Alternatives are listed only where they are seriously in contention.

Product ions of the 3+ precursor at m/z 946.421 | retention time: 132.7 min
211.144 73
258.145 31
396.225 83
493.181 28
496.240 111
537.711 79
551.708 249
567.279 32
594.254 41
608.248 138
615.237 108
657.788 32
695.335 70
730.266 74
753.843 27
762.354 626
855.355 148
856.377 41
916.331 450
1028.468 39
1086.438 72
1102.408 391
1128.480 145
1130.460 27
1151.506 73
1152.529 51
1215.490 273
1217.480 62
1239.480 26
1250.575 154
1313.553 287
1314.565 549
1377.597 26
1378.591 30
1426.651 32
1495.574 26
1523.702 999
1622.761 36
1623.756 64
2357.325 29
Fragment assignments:
496.240: y4+
567.279: y5+ +A
695.335: y6+ +Q
855.355: y7+ +C(+57.02)
1128.480: y9+ +C(+57.02)L
1313.553: y11+ +GQ
1426.651: y12+ +I
1523.702: y13+ +P
762.354: y13++
1622.761: y14+ +V
615.237: b5+
730.266: b6+ +D
916.331: b8+ +GE
1102.408: b9+ +W
551.708: b9++
1215.490: b10+ +L
608.248: b10++
1314.565: b11+ +V
657.788: b11++
258.145: y2-H2O+
1152.529: y20-H2O++
753.843: b13-H2O++
211.144: int PI
396.225: int PIGQ
1623.756: y14+ 13C
First choice: M(+15.99)HC(+57.02)AVDGEWLVPIGQC(+57.02)LC(+57.02)QAGYEK
Assignment confidence: 99%
Modified residues: oxidation on M1, carbamidomethylation on C3, carbamidomethylation on C16 and carbamidomethylation on C18
Monoisotopic mass: 2836.2441 Da
Share of listed intensity explained: 87%
Backbone bonds with an ion: 13 of 23
Protein: Ephrin type-A receptor 2 (EPHA2, P29317)
Position in protein: 245-268
Species: Homo sapiens
Measured neutral mass: 2836.241 Da
Stretches of unproven order: M1-V5, G7-E8, G14-Q15, C16-L17, G21-K24

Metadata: The sample was obtained from Homo sapiens. Sample details: strain: OVCAR3; material: exosomes from cell culture; health: epithelial ovarian cancer; method: Q Exactive LC-MS/MS. The sample was digested using trypsin. The spectra were recorded with HCD fragmentation.